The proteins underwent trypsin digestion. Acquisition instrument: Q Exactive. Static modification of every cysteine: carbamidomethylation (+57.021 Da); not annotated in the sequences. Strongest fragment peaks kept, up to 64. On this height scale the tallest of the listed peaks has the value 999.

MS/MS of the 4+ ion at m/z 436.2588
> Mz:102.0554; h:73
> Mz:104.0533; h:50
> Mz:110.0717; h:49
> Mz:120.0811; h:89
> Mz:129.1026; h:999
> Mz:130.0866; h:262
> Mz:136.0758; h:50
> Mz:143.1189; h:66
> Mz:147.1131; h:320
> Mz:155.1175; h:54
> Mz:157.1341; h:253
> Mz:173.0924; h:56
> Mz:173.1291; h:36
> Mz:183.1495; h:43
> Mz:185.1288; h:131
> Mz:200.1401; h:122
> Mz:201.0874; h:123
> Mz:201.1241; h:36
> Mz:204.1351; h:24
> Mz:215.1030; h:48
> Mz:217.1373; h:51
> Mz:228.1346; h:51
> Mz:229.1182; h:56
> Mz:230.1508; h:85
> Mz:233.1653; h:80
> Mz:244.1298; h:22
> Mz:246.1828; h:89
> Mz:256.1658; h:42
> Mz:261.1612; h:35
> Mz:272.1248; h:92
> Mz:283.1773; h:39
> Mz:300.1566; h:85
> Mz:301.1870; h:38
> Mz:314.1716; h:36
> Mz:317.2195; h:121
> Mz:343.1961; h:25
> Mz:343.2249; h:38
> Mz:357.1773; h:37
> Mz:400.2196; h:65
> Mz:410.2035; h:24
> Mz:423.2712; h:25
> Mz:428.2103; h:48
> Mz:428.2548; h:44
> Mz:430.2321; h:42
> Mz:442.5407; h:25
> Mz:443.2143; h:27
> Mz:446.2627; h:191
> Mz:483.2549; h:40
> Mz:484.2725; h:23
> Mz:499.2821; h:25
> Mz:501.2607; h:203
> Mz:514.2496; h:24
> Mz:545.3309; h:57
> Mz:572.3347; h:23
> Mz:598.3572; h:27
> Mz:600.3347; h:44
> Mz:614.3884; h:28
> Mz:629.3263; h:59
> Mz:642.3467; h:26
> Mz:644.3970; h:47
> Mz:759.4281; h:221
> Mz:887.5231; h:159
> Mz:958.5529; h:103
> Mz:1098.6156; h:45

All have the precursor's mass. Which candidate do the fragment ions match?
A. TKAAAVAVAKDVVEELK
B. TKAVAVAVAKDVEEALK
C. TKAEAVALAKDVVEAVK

Select C (TKAEAVALAKDVVEAVK). In terms of matched b and y ions, the counts are 3 for A, 4 for B and 16 for C.

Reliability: confident, 99%
Identified fragments: imm E = 102.06, y1-H2O = 129.10, y1-NH3 = 130.09, y1 = 147.11, b2 = 230.15, y2 = 246.18, internal-ALA = 256.17, internal-AEA = 272.12, b3-H2O = 283.18, internal-EAV = 300.16, b3 = 301.19, internal-DVV = 314.17, y3 = 317.22, internal-KDV = 343.20, internal-KAEA = 400.22, b9++ = 428.25, b4 = 430.23, internal-DVVE = 443.21, y4 = 446.26, b5-H2O = 483.25, b5 = 501.26, y5 = 545.33, b6 = 600.33, y6 = 644.40, y7 = 759.43, y8 = 887.52, y9 = 958.55, b11 = 1098.62